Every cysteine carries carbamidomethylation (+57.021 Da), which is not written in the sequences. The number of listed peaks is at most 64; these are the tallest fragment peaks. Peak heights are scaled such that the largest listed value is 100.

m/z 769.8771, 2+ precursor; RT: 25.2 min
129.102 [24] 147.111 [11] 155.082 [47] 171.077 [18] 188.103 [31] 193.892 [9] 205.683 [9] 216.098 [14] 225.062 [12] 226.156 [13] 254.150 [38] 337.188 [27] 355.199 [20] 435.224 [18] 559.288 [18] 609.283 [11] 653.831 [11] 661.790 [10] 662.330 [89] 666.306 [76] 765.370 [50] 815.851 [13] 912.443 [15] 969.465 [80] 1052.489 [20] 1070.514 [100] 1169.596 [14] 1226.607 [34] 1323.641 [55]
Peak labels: 147.111 [y1 +K], 435.224 [y5], 609.283 [y7 +SS], 666.306 [y8 +G], 765.370 [y9 +V], 912.443 [y10 +F], 969.465 [y11 +G], 1070.514 [y12 +T], 1169.596 [y13 +V], 1226.607 [y14 +G], 1323.641 [y15 +P], 662.330 [y15++], 216.098 [b2 +NT], 129.102 [y1-H2O], 1052.489 [y12-H2O], 188.103 [a2], 155.082 [int(PG)], 254.150 [int(PGV)], 355.199 [int(TPGV)], 559.288 [int(PGVTGF)]
What it could be:
  NTPGVTGFVGSSGSGSK	confident
Elemental formula: C64H103N19O25
Calculated mass: 1537.7372 Da
Precursor error: +1.6 ppm
Observed mass: 1537.740 Da
Residues the ladder does not order: N1-T2, G13-S16

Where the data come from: Peptides were generated by digestion with trypsin. Mass spectrometer Q Exactive HF, fragmentation HCD.